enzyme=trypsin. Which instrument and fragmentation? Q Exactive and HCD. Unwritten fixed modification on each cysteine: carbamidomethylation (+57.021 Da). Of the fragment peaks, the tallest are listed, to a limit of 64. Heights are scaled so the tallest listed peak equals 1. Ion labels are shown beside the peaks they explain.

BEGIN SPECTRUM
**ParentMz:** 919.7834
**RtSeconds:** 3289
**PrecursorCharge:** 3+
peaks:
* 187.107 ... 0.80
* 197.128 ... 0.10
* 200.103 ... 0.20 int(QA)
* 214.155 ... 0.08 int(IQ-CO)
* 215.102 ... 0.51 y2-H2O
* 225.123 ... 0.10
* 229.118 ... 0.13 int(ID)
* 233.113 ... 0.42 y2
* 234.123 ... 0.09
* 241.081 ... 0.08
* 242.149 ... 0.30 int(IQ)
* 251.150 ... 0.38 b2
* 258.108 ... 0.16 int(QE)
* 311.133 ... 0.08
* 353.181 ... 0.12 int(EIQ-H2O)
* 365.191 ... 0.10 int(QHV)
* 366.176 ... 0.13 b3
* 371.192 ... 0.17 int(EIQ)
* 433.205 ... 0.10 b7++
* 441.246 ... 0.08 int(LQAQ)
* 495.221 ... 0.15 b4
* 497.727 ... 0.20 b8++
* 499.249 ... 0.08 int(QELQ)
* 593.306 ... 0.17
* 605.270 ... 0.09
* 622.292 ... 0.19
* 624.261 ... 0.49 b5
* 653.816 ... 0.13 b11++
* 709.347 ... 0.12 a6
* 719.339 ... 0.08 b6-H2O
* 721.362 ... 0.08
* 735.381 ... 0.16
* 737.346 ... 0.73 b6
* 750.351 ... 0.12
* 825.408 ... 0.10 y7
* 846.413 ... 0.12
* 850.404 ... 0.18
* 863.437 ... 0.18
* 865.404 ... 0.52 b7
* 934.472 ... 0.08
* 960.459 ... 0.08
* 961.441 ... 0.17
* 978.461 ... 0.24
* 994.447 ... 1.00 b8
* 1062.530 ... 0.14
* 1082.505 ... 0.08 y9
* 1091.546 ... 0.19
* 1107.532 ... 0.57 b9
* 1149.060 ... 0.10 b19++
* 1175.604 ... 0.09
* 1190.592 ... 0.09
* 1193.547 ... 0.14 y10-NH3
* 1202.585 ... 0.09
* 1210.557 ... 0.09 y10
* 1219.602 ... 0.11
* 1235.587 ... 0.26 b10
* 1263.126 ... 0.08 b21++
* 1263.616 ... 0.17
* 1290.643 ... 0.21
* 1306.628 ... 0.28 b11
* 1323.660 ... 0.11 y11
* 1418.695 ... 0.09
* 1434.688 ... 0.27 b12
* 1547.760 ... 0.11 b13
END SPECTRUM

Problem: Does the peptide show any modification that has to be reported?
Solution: No modification to report.

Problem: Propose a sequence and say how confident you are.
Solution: LHDEEIQELQAQIQEQHVQIDVD 99%

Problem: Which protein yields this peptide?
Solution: Vimentin (Vim, P20152), residues 237 to 259.

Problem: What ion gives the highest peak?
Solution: At m/z 994.447: b8, corresponding to the first 8 residues (LHDEEIQE), charge 1+.